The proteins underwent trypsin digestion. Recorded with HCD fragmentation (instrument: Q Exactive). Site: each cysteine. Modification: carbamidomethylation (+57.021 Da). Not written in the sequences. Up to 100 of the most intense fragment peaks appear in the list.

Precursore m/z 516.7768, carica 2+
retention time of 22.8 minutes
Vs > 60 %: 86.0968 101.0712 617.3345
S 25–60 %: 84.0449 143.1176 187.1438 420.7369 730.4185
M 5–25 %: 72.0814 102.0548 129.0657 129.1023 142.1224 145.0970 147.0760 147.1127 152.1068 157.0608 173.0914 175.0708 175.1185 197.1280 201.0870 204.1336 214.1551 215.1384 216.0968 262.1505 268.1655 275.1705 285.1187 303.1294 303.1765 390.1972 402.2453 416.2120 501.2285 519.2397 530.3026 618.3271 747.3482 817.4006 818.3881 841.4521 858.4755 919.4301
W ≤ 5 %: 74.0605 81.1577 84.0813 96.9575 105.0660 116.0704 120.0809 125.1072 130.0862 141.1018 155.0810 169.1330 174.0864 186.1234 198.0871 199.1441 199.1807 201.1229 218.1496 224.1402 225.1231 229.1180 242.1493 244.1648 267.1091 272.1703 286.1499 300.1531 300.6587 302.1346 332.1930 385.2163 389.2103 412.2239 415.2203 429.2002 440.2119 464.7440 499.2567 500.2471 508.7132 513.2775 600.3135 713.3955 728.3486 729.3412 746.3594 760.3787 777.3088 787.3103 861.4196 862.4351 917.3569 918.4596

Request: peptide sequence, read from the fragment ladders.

A precursor at m/z 516.7768 with charge 2+ means a neutral mass of 1031.539 Da.

With water plus a proton (19.018) as the starting point, the y ladder from the C-terminus reads:
y1 175.1185: +156.1007 = R
y2 303.1765: +128.0580 = Q
y3 402.2453: +99.0688 = V
y4 530.3026: +128.0573 = Q
y5 617.3345: +87.0319 = S
y6 730.4185: +113.0840 = L/I
y7 858.4755: +128.0570 = Q
Step from the last y ion to MH+: 174.07 = possibly S + S

b series (read from the N-terminus; start 1.007, a proton):
b2 175.0708: +174.0635 = possibly S + S
b3 303.1294: +128.0586 = Q
b4 416.2120: +113.0826 = L/I

So far the sequence reads <gap 174.0635>QLSQVQR, with masses in place of the unread parts. Leu and Ile weigh the same, so both are written L.

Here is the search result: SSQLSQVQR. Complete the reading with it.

Gap 174.0635 -> SS (174.064)
Whole peptide: calculated 1031.536 Da, measured 1031.539.

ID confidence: 99%
Labelled peaks:
- Imm-V, 72.0814
- Imm-Q-NH3, 84.0449
- Imm-L/I, 86.0968
- Imm-Q, 101.0712
- a2, 147.0760
- b2-H2O, 157.0608
- b2, 175.0708
- y1, 175.1185
- int(SQ-H2O), 198.0871
- int(LS), 201.1229
- int(QL-CO), 214.1551
- int(SQ), 216.0968
- int(QL), 242.1493
- b3-H2O, 285.1187
- y2-NH3, 286.1499
- y5-NH3 2+, 300.6587
- b3, 303.1294
- y2, 303.1765
- y3-NH3, 385.2163
- y3, 402.2453
- b4, 416.2120
- y7-H2O 2+, 420.7369
- y8-NH3 2+, 464.7440
- y4-NH3, 513.2775
- y4, 530.3026
- y5-NH3, 600.3135
- y5, 617.3345
- y6-NH3, 713.3955
- y6, 730.4185
- y7-NH3, 841.4521
- y7, 858.4755